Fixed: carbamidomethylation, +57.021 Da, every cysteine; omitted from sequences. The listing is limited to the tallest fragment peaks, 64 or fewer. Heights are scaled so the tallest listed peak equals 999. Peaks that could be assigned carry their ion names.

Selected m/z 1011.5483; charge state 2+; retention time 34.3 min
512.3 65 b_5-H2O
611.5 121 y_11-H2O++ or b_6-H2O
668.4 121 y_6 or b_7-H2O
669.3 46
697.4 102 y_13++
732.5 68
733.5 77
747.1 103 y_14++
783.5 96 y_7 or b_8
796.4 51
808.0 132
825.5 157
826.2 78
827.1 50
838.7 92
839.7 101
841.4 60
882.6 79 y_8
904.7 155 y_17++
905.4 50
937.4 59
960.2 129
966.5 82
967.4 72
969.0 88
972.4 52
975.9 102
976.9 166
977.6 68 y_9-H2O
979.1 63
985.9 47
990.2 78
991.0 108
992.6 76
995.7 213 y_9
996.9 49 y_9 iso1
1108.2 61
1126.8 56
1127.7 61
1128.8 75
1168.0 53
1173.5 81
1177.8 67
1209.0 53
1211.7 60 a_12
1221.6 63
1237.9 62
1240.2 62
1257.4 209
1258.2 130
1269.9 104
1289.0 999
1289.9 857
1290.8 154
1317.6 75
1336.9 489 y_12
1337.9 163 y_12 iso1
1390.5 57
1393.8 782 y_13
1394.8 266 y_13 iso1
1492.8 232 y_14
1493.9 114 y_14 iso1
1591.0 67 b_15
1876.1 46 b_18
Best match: TISEVVGPLMLVDHVEGVK, 0.99
Modified residues: none; Bonds covered: 8 of 18; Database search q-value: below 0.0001; Observed mass: 2021.082 Da; Order not shown by the fragments: T1-I2, S3-V5, P8-M10, V12-V15, E16-V18

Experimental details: Material from Eubacterium limosum was analysed. The sample: strain: ATCC 8486; material: cells; medium: defined medium with 50 mM proline betaine; treatment: growth substrate proline betaine. Protease: trypsin. Data acquired on Orbitrap Fusion. Low-resolution MS/MS; allow 0.5 m/z on fragment masses.